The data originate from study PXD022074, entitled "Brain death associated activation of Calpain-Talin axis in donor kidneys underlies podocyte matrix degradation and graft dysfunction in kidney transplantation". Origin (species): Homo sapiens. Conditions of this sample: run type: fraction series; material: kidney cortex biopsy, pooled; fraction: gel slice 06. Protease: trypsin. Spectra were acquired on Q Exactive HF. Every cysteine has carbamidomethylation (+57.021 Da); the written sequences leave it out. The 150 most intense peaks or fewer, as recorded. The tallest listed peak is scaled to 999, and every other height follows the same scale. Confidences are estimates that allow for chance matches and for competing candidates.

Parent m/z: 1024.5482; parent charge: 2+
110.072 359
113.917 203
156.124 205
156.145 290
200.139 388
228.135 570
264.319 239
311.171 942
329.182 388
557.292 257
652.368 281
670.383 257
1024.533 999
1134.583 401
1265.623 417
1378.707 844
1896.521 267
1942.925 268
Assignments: 1134.583 y11, 1265.623 y12 +M, 1378.707 y13 +L, 228.135 b2 +NL, 329.182 b3 +T, 670.383 b6 +IEV, 311.171 b3-H2O, 652.368 b6-H2O, 200.139 a2
Assignment: NLTIEVLMSSVKEEVASAK
P(correct): 90%
Modified residues: none
Elemental formula: C88H154N22O31S
Matched intensity: 59%
Backbone bonds with an ion: 5 of 18
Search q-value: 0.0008
Protein: Solute carrier family 22 member 11 (SLC22A11, Q9NSA0)
Species: Homo sapiens
Residues whose order the peaks leave open: N1-L2, I4-V6, S9-K19